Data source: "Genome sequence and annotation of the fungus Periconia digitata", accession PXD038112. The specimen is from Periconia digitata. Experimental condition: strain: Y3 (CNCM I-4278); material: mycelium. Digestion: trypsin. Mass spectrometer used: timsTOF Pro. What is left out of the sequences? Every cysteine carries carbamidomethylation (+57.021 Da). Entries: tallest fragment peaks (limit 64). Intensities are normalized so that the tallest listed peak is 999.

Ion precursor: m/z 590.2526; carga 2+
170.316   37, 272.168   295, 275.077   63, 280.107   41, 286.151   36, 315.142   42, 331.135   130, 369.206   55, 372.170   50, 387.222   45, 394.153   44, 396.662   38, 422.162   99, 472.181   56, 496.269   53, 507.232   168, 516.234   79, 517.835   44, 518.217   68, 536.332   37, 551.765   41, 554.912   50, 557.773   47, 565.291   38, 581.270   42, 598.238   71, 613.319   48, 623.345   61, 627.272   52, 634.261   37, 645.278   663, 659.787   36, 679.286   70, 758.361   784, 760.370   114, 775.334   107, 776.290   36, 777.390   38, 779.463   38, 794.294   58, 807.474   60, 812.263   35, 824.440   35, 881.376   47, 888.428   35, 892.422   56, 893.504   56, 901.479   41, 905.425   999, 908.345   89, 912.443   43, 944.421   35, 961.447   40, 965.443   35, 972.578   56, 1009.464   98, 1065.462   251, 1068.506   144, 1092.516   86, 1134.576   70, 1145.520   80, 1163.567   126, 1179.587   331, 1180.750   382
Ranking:
* GGCFLEEDPR 0.99
Mass error: -10.1 ppm | Bond coverage: 6 of 9 | Source protein: Carrier domain-containing protein (PDIGIT_LOCUS1692, A0A9W4XKQ7) | Residues: 76-85 | Order not shown by the fragments: E7-D8, P9-R10
Peak annotations: 905.425: y7 | 758.361: y6 | 645.278: y5 | 272.168: y2 | 1065.462: y8 | 908.345: b8 | 516.234: y4 | 275.077: b3 | 627.272: y5-H2O | 372.170: int. LEE